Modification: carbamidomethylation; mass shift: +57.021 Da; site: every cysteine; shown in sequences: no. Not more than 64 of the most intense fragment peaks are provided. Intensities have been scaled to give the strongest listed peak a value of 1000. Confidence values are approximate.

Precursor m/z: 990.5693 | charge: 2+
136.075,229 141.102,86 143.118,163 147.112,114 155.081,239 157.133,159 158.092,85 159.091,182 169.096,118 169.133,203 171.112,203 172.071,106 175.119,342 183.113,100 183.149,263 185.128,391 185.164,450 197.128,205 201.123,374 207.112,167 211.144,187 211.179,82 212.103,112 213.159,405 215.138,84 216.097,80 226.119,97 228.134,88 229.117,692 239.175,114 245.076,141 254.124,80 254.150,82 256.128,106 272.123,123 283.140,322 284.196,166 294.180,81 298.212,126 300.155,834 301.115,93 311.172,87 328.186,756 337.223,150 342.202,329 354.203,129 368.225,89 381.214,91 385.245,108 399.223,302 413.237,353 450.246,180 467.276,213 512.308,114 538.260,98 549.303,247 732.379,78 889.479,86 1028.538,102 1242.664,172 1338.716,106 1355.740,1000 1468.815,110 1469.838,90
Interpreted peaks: y8+ 889.479, y12+ 1355.740, y13+ 1468.815, b2+ 213.159, b3+ 328.186, b5+ 512.308, y12-NH3+ 1338.716, b14-NH3+ 1469.838, a2+ 185.164, PGQ internal 283.140, LAI internal 298.212, DLA internal 300.155, PVN internal 311.172, LDL internal 342.202, LDLA internal 413.237
Leading candidate: VLDLAIPVNRPGQLQSFL (confidence 0.15); or VLDLAIPVNRPGQIQSFL (confidence 0.15); or VLDLALPVNRPGQLQSFL (confidence 0.15)
The sequence fits with Ile and with Leu.
Precursor neutral mass: 1979.124 Da

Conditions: For digestion, trypsin was used. How were the ions fragmented? By HCD.